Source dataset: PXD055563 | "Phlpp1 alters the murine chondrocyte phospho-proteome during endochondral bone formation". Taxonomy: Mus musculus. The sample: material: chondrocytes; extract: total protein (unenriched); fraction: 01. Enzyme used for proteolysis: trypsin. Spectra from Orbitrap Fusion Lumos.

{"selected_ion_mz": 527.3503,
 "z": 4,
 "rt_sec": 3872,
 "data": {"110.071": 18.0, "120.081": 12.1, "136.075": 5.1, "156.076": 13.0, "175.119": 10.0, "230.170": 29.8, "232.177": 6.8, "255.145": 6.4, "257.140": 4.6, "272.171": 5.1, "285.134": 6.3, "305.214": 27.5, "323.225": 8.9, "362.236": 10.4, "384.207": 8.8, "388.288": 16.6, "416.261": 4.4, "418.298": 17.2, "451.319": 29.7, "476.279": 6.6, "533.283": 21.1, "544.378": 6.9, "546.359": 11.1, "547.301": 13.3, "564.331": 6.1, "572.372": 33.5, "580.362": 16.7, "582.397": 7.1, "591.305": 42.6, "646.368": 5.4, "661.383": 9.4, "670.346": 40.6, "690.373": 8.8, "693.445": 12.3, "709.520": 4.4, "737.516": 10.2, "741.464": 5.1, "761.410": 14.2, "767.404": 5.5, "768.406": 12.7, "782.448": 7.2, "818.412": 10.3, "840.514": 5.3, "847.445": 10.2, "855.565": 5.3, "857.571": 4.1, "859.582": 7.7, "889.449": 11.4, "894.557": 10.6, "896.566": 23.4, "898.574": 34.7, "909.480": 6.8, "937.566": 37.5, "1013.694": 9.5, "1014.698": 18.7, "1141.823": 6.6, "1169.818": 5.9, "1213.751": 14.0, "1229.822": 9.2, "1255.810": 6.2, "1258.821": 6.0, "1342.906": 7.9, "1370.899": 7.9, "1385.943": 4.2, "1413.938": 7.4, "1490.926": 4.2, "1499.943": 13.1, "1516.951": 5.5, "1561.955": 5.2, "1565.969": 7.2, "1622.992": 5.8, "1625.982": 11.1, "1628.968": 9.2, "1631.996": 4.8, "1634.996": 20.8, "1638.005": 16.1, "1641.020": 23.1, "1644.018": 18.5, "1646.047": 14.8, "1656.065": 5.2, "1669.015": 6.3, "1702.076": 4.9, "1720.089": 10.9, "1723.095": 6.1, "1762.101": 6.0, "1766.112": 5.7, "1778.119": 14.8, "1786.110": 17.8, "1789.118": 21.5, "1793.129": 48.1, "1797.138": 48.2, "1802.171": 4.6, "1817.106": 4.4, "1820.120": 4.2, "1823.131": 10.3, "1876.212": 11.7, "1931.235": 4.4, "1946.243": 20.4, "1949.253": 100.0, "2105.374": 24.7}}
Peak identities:
* 451.319 = y1
* 580.362 = y2
* 693.445 = y3
* 840.514 = y4
* 937.566 = y5
* 737.516 = b1
* 1169.818 = b2
* 1413.938 = b4
* 1656.065 = b6
* 709.520 = a1
* 1141.823 = a2
* 1385.943 = a4
* 120.081 = imm(F)
* 305.214 = intact tag
Best candidate: [TMTpro]-K[TMTpro]K[TMTpro]PFIEK[TMTpro] [highly likely, 90%]
Error: +0.1 ppm | Share of listed intensity explained: 14% | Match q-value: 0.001 | Source protein: Protein LTV1 homolog (Ltv1, Q6NSQ7) | Organism: Mus musculus | Precursor neutral mass: 2105.372 Da
Probably co-isolated: [TMTpro]-GNDVAFHFNPR [z=3] - y1 175.119, y2 272.171, b2 476.279, y4 533.283, b3 591.305, b4 690.373, b5 761.410